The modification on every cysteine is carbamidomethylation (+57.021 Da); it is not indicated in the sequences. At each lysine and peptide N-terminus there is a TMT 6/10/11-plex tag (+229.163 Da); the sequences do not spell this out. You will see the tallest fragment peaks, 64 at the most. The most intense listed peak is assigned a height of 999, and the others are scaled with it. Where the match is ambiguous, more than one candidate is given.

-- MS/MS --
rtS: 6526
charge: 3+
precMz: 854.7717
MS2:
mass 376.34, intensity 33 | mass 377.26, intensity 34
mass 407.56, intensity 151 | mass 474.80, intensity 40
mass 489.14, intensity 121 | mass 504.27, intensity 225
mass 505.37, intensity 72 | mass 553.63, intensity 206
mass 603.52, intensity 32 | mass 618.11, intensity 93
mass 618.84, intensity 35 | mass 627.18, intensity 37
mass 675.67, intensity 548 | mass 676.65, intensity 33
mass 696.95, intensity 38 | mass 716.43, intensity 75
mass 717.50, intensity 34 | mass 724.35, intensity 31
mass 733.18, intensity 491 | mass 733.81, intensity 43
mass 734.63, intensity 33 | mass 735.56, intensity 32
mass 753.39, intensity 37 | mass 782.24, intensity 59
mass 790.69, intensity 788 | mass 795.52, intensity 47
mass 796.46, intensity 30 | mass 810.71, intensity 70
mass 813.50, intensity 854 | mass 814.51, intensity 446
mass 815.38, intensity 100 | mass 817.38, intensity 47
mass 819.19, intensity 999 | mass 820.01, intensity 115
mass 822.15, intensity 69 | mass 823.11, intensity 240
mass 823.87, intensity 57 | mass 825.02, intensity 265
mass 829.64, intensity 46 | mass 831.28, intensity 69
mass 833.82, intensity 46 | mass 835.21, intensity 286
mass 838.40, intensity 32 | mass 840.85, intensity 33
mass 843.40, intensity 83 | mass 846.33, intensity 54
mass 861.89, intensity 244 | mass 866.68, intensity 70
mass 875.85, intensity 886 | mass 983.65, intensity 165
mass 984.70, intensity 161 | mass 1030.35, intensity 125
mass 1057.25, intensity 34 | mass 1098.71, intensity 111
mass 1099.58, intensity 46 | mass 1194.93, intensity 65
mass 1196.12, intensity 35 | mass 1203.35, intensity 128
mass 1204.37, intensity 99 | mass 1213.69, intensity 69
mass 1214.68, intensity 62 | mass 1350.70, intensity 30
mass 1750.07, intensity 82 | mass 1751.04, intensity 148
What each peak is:
- 377.26: b1
- 407.56: y7++
- 489.14: b4++
- 504.27: y4
- 505.37: y4 M+1
- 553.63: b5++
- 618.11: b6++
- 675.67: b7++
- 716.43: y6
- 733.18: b8++
- 790.69: b9++
- 795.52: y7-H2O
- 813.50: y7
- 814.51: y7 M+1
- 819.19: b10++
- 829.64: b3-H2O
- 866.68: b11-H2O++
- 875.85: b11++
- 983.65: y9
- 1030.35: b14++
- 1098.71: y10
- 1099.58: y10 M+1
- 1194.93: b17++
- 1213.69: y11
- 1214.68: y11 M+1
- 1750.07: b11
Top candidate: FKIEEEDDDGIPPDSLER
Probability correct: 99%
Mods: only the fixed ones | Elemental formula: C106[13C]8H178N24[15N]2O40 | Precursor mass error: +1.2 ppm | Cleavages seen: 12 of 17 | Protein match: Zinc finger BED domain-containing protein 4 (ZBED4, O75132) | Protein positions: 22-39 | Protein's organism: Homo sapiens

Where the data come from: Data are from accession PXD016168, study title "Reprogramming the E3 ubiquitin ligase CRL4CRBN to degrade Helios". Taxon: Homo sapiens. Experimental condition: run type: fraction series; strain: Jurkat; material: cells; health: T-cell acute lymphoblastic leukemia cell line; time: 4 hours; tmt channels: vehicle (DMSO) x3, ALV1 1 µM, ALV2 1 µM; fraction: 18. Protein cleavage by trypsin. Fragmentation by CID; spectra measured on Orbitrap Fusion Lumos. Fragment m/z values are accurate only to about 0.5.